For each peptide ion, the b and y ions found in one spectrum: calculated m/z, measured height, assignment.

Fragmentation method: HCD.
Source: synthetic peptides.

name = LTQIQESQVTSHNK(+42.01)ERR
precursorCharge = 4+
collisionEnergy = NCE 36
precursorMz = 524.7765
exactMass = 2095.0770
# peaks
166.1137 = 2.0 = y2^2
175.1190 = 16.0 = y1
215.1390 = 17.0 = b2
294.4949 = 2.0 = y6^3
331.2201 = 13.0 = y2
343.1976 = 16.0 = b3
357.1881 = 5.0 = y8^3
372.7092 = 4.0 = y5^2
390.2109 = 2.0 = y9^3
441.2386 = 13.0 = y6^2
456.2816 = 7.0 = b4
461.9078 = 1.0 = y11^3
484.7547 = 28.0 = y7^2
535.2785 = 100.0 = y8^2
584.3402 = 2.0 = b5
584.8127 = 88.0 = y9^2
641.3290 = 2.0 = b16^3
648.8420 = 35.0 = y10^2
692.3580 = 69.0 = y11^2
713.3828 = 4.0 = b6
756.8793 = 77.0 = y12^2
820.9086 = 59.0 = y13^2
877.4506 = 36.0 = y14^2
END

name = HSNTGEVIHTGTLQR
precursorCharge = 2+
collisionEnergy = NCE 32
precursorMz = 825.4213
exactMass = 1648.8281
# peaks
175.1190 = 21.4 = y1
225.0982 = 78.6 = b2
303.1775 = 7.1 = y2
339.1411 = 14.3 = b3
416.2616 = 7.1 = y3
440.1888 = 10.7 = b4
497.2103 = 7.1 = b5
517.3093 = 3.6 = y4
574.3307 = 28.6 = y5
605.8306 = 3.6 = y11^2
626.2529 = 25.0 = b6
656.3544 = 7.1 = y12^2
675.3784 = 50.0 = y6
713.3759 = 17.9 = y13^2
725.3213 = 28.6 = b7
756.8919 = 50.0 = y14^2
812.4373 = 100.0 = y7
838.4053 = 25.0 = b8
925.5214 = 64.3 = y8
975.4643 = 10.7 = b9
1024.5898 = 39.3 = y9
1153.6324 = 14.3 = y10
1210.6538 = 42.8 = y11
1311.7015 = 35.7 = y12
1425.7445 = 57.1 = y13
1475.7238 = 3.6 = b14
1512.7765 = 46.4 = y14
END

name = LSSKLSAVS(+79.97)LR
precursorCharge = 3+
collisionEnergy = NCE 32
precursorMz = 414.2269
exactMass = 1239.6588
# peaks
175.1190 = 75.0 = y1
201.1234 = 31.0 = b2
288.2030 = 67.0 = y2
344.2054 = 5.0 = b7^2
416.2504 = 100.0 = b4
455.2014 = 18.0 = y3
477.2626 = 7.0 = y8^2
529.3344 = 7.0 = b5
616.3665 = 32.0 = b6
625.3069 = 8.0 = y5
687.4036 = 13.0 = b7
712.3389 = 37.0 = y6
825.4230 = 24.0 = y7
END